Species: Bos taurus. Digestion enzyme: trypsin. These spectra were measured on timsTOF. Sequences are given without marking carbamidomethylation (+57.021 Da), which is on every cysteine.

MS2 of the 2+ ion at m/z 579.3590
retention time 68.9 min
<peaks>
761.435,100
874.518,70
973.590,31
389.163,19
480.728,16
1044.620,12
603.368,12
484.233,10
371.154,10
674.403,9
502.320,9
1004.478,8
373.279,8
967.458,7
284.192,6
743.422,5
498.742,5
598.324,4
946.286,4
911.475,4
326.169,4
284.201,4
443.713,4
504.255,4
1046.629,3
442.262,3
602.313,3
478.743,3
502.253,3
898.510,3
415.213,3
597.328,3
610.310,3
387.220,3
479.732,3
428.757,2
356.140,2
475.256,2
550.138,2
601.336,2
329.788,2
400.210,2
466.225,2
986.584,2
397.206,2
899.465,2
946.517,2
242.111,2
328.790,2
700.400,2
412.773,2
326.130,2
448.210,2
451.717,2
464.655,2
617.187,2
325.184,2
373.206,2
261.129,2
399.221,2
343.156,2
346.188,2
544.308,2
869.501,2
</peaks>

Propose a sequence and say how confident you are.
LAVISATEILK (confident)

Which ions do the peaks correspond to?
b3 284.192
internal ISAT 373.206
y3 373.279
internal SATE 389.163
internal ATEI 415.213
y8-H2O²⁺ 428.757
y4 502.320
y5 603.368
y6 674.403
y7-H2O 743.422
y7 761.435
y8 874.518
b9 898.510
y9 973.590
y10 1044.620

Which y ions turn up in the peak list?
y3, y4, y5, y6, y7, y8, y9 and y10.

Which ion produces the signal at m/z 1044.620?
At m/z 1044.620: y10, corresponding to the last 10 residues (AVISATEILK), charge 1+.

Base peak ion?
m/z 761.435 is y7: the last 7 residues (SATEILK), charge 1+.

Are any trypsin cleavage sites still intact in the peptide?
It has none.